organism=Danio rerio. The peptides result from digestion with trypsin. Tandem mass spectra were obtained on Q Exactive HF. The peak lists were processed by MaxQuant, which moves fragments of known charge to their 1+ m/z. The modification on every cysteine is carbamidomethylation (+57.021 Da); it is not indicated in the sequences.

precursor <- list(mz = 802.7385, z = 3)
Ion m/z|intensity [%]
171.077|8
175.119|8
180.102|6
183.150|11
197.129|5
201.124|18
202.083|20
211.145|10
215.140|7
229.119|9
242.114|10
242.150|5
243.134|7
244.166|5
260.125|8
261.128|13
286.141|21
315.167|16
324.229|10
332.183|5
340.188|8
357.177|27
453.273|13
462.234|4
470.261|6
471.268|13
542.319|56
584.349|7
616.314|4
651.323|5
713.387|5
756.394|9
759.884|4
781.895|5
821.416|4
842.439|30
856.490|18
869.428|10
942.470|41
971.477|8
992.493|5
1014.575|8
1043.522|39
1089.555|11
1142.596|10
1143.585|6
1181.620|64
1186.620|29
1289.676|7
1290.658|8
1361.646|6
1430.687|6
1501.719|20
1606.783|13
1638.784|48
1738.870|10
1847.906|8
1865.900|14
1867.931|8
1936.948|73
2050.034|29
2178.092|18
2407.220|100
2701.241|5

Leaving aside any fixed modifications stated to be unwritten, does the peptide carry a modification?
Yep: deamidation on N12.

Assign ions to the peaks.
175.12 -> y1; 1014.58 -> y8; 1186.62 -> y10; 651.32 -> y11²⁺; 1430.69 -> y12; 1501.72 -> y13; 1638.78 -> y14; 869.43 -> y15²⁺; 1865.90 -> y16; 1936.95 -> y17; 2050.03 -> y18; 2178.09 -> y20; 1089.56 -> y20²⁺; 229.12 -> b2; 286.14 -> b3; 357.18 -> b4; 470.26 -> b5; 1847.91 -> y16-H2O; 201.12 -> a2; 242.15 -> internal LGA

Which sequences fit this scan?
DLGAIAQVHAEN(+0.98)GDIIAEEQRR - confident

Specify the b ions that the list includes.
b2, b3, b4 and b5.

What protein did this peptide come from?
Dihydropyrimidinase-related protein 2b isoform X1 (dpysl2b, A0AC58GKC7), residues 261 to 282.

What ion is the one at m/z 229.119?
mz=229.119; ion=b2; description=the first 2 residues (DL), charge 1+